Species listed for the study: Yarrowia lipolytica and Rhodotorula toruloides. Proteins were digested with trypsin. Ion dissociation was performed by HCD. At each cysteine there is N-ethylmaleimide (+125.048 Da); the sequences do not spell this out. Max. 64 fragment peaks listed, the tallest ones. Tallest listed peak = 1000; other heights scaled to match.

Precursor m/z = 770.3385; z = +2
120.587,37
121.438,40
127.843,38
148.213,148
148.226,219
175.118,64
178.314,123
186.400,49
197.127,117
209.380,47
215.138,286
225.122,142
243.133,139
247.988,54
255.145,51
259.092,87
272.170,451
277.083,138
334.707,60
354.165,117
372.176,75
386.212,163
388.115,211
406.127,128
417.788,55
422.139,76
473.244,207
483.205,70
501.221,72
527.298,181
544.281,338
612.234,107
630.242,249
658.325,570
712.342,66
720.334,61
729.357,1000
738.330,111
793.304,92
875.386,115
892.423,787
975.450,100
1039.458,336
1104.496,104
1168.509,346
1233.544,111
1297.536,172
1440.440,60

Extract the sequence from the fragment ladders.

The precursor's neutral mass is 1538.662 Da, given m/z 770.3385 and charge 2+.

We read the y series from the C-terminus, starting from water plus a proton (19.018):
y1 175.118: +156.100 = R
y2 272.170: +97.052 = P
y3 386.212: +114.042 = N
y4 473.244: +87.032 = S
y5 544.281: +71.037 = A
y6 658.325: +114.044 = N
y7 729.357: +71.032 = A
y8 892.423: +163.066 = Y
y9 1039.458: +147.035 = M(+15.99)
y10 1168.509: +129.051 = E
y11 1297.536: +129.027 = E
From the final y ion to the whole peptide (MH+): 242.13 = perhaps E + L/I, or K + N (order unknown)

b series (read from the N-terminus; start 1.007, a proton):
b2 243.133: +242.126 = perhaps E + L/I, or K + N (order unknown)
b3 372.176: +129.043 = E
b4 501.221: +129.045 = E

Combined: [gap 242.126]EEM(ox)YANASNPR. These steps give only the mass of each gap.

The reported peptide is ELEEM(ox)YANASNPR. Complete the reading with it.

EL weighs 242.127, for the gap of 242.126.
The peptide's calculated mass is 1538.667 Da.

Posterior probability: 99%
Ion assignments: 175.118 -> y1 | 272.170 -> y2 | 386.212 -> y3 | 473.244 -> y4 | 544.281 -> y5 | 658.325 -> y6 | 729.357 -> y7 | 892.423 -> y8 | 1039.458 -> y9 | 1168.509 -> y10 | 1297.536 -> y11 | 243.133 -> b2 | 372.176 -> b3 | 501.221 -> b4 | 255.145 -> y2-NH3 | 1104.496 -> y10-CH4SO | 1233.544 -> y11-CH4SO | 225.122 -> b2-H2O | 354.165 -> b3-H2O | 483.205 -> b4-H2O | 630.242 -> b5-H2O | 793.304 -> b6-H2O | 215.138 -> a2 | 259.092 -> EE internal | 277.083 -> EM(ox) internal | 388.115 -> EEM(ox)-H2O internal | 406.127 -> EEM(ox) internal